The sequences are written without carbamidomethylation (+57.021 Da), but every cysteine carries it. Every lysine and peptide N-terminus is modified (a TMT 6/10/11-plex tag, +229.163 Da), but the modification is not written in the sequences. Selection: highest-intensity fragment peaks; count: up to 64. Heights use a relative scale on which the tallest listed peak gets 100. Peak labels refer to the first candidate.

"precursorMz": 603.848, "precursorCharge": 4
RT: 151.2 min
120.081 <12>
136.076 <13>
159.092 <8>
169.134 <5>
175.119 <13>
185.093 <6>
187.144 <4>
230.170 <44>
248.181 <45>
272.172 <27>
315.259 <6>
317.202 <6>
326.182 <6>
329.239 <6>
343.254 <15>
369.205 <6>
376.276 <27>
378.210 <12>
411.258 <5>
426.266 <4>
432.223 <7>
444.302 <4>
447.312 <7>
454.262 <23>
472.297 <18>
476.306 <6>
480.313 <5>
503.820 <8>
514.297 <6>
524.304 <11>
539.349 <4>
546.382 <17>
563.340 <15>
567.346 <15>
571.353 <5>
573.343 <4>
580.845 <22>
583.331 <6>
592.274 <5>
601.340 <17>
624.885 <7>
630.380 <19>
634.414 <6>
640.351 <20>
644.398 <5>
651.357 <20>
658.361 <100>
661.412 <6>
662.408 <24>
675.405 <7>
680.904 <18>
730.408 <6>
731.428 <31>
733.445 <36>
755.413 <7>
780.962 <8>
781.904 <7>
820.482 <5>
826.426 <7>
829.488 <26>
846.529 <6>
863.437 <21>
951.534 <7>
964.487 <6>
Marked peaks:
intact tag: 230.17
a1+: 315.26
b1+: 343.25
y1+: 376.28
a2+: 444.30
b2+: 472.30
y7++: 524.30
y3+: 546.38
a3+: 573.34
y8++: 580.85
b3-H2O+: 583.33
b3+: 601.34
y9++: 630.38
b4-H2O+: 640.35
b4+: 658.36
y4+: 661.41
y10++: 680.90
y11++: 731.43
b5+: 755.41
y12++: 780.96
y13-H2O++: 820.48
y13++: 829.49
b7+: 951.53
Top candidate: LEEGPPVTTVLTREDGLK, probability 99%
Modified residues: only the fixed ones; Monoisotopic mass: 2411.3677 Da; Taxon: Homo sapiens; Residues the ladder does not order: T12-E14, G16-L17

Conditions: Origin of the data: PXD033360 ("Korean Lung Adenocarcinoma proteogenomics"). Sampled organism(s): Homo sapiens. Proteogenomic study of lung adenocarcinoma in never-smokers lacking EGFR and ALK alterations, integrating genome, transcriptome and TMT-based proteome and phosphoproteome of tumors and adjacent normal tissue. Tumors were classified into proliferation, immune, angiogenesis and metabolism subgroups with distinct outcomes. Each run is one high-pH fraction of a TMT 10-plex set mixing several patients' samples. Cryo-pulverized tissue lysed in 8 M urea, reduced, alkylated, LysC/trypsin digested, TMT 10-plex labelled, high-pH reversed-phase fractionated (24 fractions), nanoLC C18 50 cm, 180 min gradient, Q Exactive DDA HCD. Conditions of this sample: material: lung tissue; clinical group: never-smoker lung adenocarcinoma without EGFR or ALK alteration; extract: tryptic peptides, high-pH reversed-phase fraction, global proteome; fraction: 11. For digestion, trypsin was used. Precursors were fragmented using HCD; instrument: Q Exactive.